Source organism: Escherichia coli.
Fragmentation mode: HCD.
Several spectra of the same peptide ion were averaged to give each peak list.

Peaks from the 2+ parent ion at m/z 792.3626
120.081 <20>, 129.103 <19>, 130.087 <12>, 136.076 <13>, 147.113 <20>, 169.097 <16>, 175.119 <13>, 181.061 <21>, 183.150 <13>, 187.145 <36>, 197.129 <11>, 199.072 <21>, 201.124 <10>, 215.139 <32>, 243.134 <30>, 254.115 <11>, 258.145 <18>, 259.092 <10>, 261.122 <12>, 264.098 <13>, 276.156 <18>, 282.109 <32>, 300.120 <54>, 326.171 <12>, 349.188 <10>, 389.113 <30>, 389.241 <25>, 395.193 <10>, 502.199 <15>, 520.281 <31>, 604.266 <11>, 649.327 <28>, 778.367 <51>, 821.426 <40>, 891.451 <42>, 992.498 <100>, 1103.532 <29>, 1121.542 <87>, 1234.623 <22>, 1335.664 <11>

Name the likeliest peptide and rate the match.
EC[Oxidation]TLETLEEMLEK (high)

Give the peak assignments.
- y1, 147.113
- y2, 276.156
- y3, 389.241
- y4, 520.281
- y5, 649.327
- y6, 778.367
- y7, 891.451
- y8, 992.498
- y9, 1121.542
- y10, 1234.623
- y11, 1335.664
- y1-H2O, 129.103
- y1-NH3, 130.087
- y2-H2O, 258.145
- y9-H2O, 1103.532
- TL-CO internal, 187.145
- TL-H2O internal, 197.129
- TL internal, 215.139
- LE internal, 243.134
- EE internal, 259.092

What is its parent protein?
DNA-binding protein H-NS (hns, P0ACF8), residues 20 to 32.